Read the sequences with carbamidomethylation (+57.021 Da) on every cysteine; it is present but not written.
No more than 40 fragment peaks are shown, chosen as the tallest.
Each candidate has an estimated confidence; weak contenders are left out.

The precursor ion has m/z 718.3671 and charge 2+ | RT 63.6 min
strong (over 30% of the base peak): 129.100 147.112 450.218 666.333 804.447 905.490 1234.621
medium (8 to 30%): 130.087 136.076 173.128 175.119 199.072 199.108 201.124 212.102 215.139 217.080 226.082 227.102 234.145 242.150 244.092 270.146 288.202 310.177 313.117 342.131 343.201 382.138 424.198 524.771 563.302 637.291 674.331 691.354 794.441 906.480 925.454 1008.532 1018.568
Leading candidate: ENSSLTLQLSESK
Conf.: 99%
Could also be: nothing close
Monoisotopic mass: 1434.7202 Da
Intensity explained: 43%
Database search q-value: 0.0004
Measured neutral mass: 1434.720 Da
Order not fixed by the main ion series: E1-N2, S10-E11
Interpreted peaks: y1-H2O at 129.100; y1-NH3 at 130.087; y1 at 147.112; b2-H2O at 226.082; y2 at 234.145; b2 at 244.092; b3-H2O at 313.117; y4 at 450.218; y5 at 563.302; y6-NH3 at 674.331; y6 at 691.354; y7 at 804.447; y8 at 905.490; y9 at 1018.568

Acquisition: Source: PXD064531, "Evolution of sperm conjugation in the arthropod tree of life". Experimental condition: organism: Cuerna striata; material: spermatostyles (pooled from several males); extract: SDS-PAGE gel slice, in-gel tryptic digest; fraction: gel slice 3. The peptides result from digestion with trypsin. Acquired on Orbitrap Fusion Lumos.